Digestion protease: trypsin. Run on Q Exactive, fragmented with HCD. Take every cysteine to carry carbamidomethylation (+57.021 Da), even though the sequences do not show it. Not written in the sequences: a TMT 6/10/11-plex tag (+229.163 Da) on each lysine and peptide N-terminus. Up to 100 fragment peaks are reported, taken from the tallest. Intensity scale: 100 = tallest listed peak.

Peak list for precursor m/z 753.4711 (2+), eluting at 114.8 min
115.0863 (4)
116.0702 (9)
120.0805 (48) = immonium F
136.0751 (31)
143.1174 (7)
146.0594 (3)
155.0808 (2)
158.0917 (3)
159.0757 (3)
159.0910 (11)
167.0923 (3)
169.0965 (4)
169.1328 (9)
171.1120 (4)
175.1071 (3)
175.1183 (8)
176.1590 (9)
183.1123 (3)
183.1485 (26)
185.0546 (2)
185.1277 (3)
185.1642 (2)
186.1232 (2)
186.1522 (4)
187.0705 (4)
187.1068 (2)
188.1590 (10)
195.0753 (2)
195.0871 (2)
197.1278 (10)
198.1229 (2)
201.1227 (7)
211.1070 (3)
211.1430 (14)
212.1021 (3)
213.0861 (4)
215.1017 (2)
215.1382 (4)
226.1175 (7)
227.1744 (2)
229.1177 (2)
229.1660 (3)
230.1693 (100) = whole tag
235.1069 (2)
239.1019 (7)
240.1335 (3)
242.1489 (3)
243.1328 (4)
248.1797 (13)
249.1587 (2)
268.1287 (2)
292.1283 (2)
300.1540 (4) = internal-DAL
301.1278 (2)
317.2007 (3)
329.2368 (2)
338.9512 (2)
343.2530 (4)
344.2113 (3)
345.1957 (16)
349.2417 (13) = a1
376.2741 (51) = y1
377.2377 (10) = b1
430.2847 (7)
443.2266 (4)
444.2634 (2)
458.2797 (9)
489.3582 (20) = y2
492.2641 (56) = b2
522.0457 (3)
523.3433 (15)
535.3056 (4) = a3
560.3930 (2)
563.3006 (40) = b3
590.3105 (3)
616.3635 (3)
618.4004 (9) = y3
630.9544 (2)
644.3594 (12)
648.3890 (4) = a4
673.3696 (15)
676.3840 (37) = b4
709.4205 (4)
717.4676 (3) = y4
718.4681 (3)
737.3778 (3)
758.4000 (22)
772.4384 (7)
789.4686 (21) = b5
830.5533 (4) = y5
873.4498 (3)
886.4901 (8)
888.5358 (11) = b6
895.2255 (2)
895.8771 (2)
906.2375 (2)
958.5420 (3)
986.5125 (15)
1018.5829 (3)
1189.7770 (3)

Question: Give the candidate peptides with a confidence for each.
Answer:
1. FDALLVELK (prob. 99%)

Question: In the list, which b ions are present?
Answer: b1, b2, b3, b4, b5 and b6.

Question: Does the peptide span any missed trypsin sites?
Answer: No, none.

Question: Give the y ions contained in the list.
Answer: y1, y2, y3, y4 and y5.

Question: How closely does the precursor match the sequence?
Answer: m/z (calc) = 753.4708; error = +0.4 ppm.